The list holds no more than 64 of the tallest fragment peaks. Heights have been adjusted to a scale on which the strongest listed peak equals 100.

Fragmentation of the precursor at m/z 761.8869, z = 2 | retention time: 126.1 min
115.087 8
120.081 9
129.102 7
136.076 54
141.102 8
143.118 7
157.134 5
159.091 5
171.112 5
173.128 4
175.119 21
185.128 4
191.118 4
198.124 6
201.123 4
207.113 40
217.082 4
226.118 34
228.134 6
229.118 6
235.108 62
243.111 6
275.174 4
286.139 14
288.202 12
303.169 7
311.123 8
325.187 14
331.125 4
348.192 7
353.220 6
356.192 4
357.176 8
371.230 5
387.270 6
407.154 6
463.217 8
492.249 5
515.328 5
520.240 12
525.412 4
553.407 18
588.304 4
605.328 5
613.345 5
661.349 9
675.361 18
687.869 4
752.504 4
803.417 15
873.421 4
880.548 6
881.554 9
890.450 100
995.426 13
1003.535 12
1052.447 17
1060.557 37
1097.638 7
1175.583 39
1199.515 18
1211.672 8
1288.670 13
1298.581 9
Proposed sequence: YALDGISQC(cam)QVIR
Posterior probability: 0.99
PTMs: carbamidomethylation on C9 | Formula: C65H107N19O21S | Monoisotopic mass: 1521.7610 Da | Intensity explained: 64% | Precursor neutral mass: 1521.759 Da | Termini: one end was not made by the enzyme
Annotation:
- Y immonium, 136.076
- int. GI-CO, 143.118
- int. AL-CO, 157.134
- int. GI, 171.112
- int. IS-CO, 173.128
- y1+, 175.119
- int. AL, 185.128
- int. IS, 201.123
- a2+, 207.113
- int. QV, 228.134
- int. LD, 229.118
- b2+, 235.108
- int. LDG, 286.139
- y2+, 288.202
- b3+, 348.192
- int. ALDG, 357.176
- y3+, 387.270
- b4+, 463.217
- y4+, 515.328
- b5+, 520.240
- y5+, 675.361
- y6+, 803.417
- y7-NH3+, 873.421
- y7+, 890.450
- y8+, 1003.535
- y9+, 1060.557
- y10+, 1175.583
- y11+, 1288.670

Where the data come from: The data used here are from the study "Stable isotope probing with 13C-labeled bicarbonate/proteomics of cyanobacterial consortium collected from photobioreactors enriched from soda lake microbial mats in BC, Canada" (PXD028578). The sample was taken from Phormidium sp. OSCR. The sample: material: cell pellet; treatment: 13C-bicarbonate (2% 13C); setting: stirred photobioreactor, 16:8 h light:dark. Peptides were produced with trypsin as the protease. Spectra were recorded on Q Exactive using HCD fragmentation.